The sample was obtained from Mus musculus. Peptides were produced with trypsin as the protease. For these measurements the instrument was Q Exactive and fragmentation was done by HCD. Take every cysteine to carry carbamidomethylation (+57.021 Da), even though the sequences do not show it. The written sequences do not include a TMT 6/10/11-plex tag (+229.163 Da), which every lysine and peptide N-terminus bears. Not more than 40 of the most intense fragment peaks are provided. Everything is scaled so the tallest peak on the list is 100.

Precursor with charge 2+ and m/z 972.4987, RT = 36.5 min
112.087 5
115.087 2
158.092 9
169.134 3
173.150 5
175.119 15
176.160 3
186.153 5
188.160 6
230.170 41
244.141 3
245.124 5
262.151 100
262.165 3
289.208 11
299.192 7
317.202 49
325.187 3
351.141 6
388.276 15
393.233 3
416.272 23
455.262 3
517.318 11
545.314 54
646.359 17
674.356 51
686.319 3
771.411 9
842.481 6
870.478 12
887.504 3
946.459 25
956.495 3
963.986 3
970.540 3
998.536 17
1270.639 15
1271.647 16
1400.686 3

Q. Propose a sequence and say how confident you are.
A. SVEEPVQPGGTGLSDSR
Estimated probability: 99%
Close rivals: none close

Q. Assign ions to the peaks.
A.
- y1, 175.119
- y2, 262.151
- y10, 946.459
- y13, 1270.639
- b1, 317.202
- b2, 416.272
- b3, 545.314
- b4, 674.356
- b5, 771.411
- b6, 870.478
- b7, 998.536
- y1-NH3, 158.092
- y2-H2O, 244.141
- y2-NH3, 245.124
- a1, 289.208
- a2, 388.276
- a3, 517.318
- a4, 646.359
- a6, 842.481
- a7, 970.540
- precursor-NH3 2+, 963.986
- internal PVQ, 325.187
- imm. R-NH3, 112.087
- whole tag, 230.170
- y13 isotope, 1271.647

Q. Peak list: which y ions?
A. y1, y2, y10 and y13.

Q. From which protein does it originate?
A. Kinesin light chain (Klc2, Q91YS4), residues 586 to 602.

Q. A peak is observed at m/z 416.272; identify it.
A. The peak at m/z 416.272 belongs to b2, i.e. the first 2 residues (SV), charge 1+.